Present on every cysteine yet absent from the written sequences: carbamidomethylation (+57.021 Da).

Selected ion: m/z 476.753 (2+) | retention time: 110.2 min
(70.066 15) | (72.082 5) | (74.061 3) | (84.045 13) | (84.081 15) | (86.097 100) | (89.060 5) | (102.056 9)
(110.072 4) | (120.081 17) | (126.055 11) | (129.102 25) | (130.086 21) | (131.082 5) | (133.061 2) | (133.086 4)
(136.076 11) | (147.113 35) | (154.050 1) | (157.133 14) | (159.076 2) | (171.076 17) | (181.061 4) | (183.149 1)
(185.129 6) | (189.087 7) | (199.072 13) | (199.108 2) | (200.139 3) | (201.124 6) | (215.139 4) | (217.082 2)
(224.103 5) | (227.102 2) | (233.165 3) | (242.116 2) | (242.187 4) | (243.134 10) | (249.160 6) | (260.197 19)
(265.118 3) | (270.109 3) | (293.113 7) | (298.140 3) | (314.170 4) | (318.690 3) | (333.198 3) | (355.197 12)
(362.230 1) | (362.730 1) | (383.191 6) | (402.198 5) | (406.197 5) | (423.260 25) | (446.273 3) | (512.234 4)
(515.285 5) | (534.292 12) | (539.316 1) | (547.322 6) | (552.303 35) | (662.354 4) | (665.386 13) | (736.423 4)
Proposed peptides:
  ESALEYLK, 99%
Mods: none
Formula: C43H69N9O15
Bonds covered: 6 of 7
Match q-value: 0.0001
Order not fixed by the main ion series: E1-S2
Peak assignments: 86.097 imm. L/I, 147.113 y1, 552.303 y4, 423.260 y3, 129.102 y1-H2O, 130.086 y1-NH3, 260.197 y2, 84.081 imm. K-NH3, 157.133 internal AL-CO, 665.386 y5, 199.072 b2-H2O, 84.045 imm. E-H2O, 534.292 y4-H2O, 136.076 imm. Y, 243.134 internal LE, 102.056 a1, 293.113 internal EY, 189.087 a2, 383.191 b4-H2O, 185.129 internal AL, 131.082 internal SA-CO, 406.197 internal LEY, 736.423 y6, 215.139 internal LE-CO, 242.187 y2-H2O, 314.170 internal ALE, 512.234 b5-H2O, 270.109 b3-H2O, 265.118 internal EY-CO, 333.198 y5++, 217.082 b2, 159.076 internal SA

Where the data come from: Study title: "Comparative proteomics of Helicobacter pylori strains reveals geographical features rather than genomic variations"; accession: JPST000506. The sample: organism: Helicobacter pylori. Proteins were digested with trypsin.